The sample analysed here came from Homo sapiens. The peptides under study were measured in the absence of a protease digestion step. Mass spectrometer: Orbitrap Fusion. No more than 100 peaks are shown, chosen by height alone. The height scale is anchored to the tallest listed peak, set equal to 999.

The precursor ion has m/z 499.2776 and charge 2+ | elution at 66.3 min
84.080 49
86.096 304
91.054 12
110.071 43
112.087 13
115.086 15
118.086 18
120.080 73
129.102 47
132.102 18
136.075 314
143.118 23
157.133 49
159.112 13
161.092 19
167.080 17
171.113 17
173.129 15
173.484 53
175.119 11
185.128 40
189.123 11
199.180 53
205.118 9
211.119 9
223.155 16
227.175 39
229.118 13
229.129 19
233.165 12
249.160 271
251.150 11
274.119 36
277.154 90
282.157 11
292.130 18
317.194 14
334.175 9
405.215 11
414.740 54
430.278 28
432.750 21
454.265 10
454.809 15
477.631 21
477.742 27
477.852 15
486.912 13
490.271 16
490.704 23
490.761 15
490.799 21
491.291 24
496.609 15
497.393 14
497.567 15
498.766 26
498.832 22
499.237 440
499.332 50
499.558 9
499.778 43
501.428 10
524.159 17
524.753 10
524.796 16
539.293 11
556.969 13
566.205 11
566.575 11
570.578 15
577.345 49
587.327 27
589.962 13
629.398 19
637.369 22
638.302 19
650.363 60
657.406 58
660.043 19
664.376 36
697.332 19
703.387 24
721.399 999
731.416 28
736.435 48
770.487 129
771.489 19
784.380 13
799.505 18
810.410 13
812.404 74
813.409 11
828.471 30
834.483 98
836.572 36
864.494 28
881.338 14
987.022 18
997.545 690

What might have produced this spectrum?
1. YIGSFLARA, high

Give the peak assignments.
317.194 = y3, 430.278 = y4, 577.345 = y5, 664.376 = y6, 721.399 = y7, 834.483 = y8, 277.154 = b2, 334.175 = b3, 229.129 = y2-NH3, 703.387 = y7-H2O, 249.160 = a2, 490.271 = precursor-H2O++, 490.761 = precursor-NH3++, 997.545 = precursor, 143.118 = int. IG-CO, 157.133 = int. LA-CO, 171.113 = int. IG, 185.128 = int. LA, 274.119 = int. GSF-H2O, 292.130 = int. GSF, 405.215 = int. IGSF, 86.096 = immonium L/I, 112.087 = immonium R-NH3, 120.080 = immonium F, 136.075 = immonium Y

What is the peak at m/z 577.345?
The peak at m/z 577.345 is the ion y5, which here means the last 5 residues (FLARA), charge 1+.

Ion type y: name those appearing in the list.
y3, y4, y5, y6, y7 and y8.

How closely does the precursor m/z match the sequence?
Compared with the calculated m/z (499.2769), the error amounts to +1.4 ppm.

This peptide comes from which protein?
Putative RRN3-like protein RRN3P1 (RRN3P1, Q2M238), residues 31 to 39; it is shared, with other genes numbering 2.